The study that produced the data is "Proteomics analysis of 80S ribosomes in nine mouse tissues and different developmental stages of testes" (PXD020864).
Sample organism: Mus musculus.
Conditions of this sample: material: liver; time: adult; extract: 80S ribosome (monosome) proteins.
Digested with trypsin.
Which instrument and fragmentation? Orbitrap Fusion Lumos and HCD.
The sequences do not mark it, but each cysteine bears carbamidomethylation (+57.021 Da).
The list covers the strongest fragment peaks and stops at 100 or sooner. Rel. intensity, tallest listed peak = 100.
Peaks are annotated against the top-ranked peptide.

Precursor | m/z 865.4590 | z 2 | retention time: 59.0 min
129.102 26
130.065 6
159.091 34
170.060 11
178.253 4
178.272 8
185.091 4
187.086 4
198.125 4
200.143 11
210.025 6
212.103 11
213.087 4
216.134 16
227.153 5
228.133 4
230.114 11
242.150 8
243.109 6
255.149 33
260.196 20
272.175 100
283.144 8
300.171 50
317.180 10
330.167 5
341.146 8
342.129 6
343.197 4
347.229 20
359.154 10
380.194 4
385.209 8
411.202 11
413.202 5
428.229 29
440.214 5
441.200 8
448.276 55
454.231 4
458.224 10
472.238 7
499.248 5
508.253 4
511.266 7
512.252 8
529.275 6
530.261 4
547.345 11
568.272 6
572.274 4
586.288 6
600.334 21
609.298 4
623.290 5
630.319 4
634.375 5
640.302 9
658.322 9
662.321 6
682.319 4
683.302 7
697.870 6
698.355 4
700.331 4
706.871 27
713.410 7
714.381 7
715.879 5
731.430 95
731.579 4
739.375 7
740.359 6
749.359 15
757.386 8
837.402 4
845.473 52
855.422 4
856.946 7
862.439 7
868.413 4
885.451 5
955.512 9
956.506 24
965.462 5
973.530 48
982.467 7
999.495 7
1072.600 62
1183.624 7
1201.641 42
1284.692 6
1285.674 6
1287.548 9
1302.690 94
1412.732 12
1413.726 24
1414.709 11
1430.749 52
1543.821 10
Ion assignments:
ion	m/z
y2	260.20
y3	347.23
y4	448.28
y5	547.35
y6	634.38
y7	731.43
y8	845.47
y9	973.53
y10	1072.60
y11	1201.64
y12	1302.69
y13	1430.75
y13++	715.88
y14	1543.82
b2	300.17
b3	428.23
b4	529.28
b5	658.32
b6	757.39
b7	885.45
b8	999.50
y9-H2O	955.51
y9-NH3	956.51
y11-H2O	1183.62
y12-NH3	1285.67
y13-H2O	1412.73
y13-NH3	1413.73
y13-H2O++	706.87
b3-NH3	411.20
b4-H2O	511.27
b4-NH3	512.25
b6-H2O	739.38
b6-NH3	740.36
b7-NH3	868.41
b8-NH3	982.47
a2	272.18
precursor-NH3++	856.95
int(PS)	185.09
int(SK-H2O)	198.13
int(NP)	212.10
int(SK)	216.13
int(VQ)	228.13
int(QT)	230.11
int(LQ)	242.15
int(QN)	243.11
int(TSK)	317.18
int(TEV)	330.17
int(QTE-H2O)	341.15
int(LQT)	343.20
int(QTE)	359.15
int(PSVT)	385.21
int(QTEV)	458.22
int(LQTE)	472.24
int(PSVTSK)	600.33
immonium W	159.09
Peptide: WLQTEVQNPSVTSKI (confidence 0.99)
PTMs: none
Mass error: -0.7 ppm
Bond coverage: 13 of 14
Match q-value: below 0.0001
Taxon: Mus musculus
Observed mass: 1728.903 Da
Order not shown by the fragments: K14-I15